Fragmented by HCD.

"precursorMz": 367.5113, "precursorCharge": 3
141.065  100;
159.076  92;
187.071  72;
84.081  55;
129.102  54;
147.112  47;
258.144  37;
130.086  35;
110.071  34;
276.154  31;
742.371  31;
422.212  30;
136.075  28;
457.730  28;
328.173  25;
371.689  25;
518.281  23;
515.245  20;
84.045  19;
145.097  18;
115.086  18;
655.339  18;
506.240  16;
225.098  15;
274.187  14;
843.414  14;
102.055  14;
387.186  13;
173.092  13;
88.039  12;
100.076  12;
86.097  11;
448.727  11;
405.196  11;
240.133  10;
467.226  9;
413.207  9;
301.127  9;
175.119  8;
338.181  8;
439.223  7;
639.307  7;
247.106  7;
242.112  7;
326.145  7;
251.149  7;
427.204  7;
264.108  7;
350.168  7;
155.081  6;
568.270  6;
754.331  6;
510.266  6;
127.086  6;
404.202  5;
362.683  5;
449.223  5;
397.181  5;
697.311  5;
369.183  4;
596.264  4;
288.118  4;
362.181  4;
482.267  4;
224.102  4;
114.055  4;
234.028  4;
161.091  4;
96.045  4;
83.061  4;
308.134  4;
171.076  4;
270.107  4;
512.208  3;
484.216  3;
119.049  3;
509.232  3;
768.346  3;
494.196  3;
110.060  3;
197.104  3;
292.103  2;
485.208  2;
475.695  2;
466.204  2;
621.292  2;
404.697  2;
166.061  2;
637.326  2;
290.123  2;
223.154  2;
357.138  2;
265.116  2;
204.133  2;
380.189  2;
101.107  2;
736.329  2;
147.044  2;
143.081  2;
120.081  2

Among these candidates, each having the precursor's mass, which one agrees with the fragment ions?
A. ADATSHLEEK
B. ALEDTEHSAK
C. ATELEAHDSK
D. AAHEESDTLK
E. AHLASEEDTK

Choose A, ADATSHLEEK.

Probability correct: 0.99
Marked peaks: [(147.11, "y1"), (276.15, "y2"), (405.20, "y3"), (518.28, "y4"), (655.34, "y5"), (328.17, "y5 2+"), (742.37, "y6"), (371.69, "y6 2+"), (843.41, "y7"), (422.21, "y7 2+"), (457.73, "y8 2+"), (515.25, "y9 2+"), (187.07, "b2"), (129.10, "y1-H2O"), (130.09, "y1-NH3"), (258.14, "y2-H2O"), (387.19, "y3-H2O"), (637.33, "y5-H2O"), (362.68, "y6-H2O 2+"), (413.21, "y7-H2O 2+"), (448.73, "y8-H2O 2+"), (449.22, "y8-NH3 2+"), (506.24, "y9-H2O 2+"), (159.08, "a2"), (145.10, "int. AT-CO"), (155.08, "int. AT-H2O"), (173.09, "int. AT"), (197.10, "int. SH-CO"), (223.15, "int. HL-CO"), (225.10, "int. SH"), (251.15, "int. HL"), (270.11, "int. DAT-H2O"), (288.12, "int. DAT"), (308.13, "int. TSH-H2O"), (326.15, "int. TSH"), (338.18, "int. SHL"), (362.18, "int. HLE-H2O"), (380.19, "int. HLE"), (397.18, "int. ATSH"), (467.23, "int. SHLE"), (509.23, "int. HLEE"), (84.05, "imm. E-H2O"), (84.08, "imm. K-NH3"), (86.10, "imm. L/I"), (88.04, "imm. D"), (101.11, "imm. K"), (102.06, "imm. E"), (110.07, "imm. H")]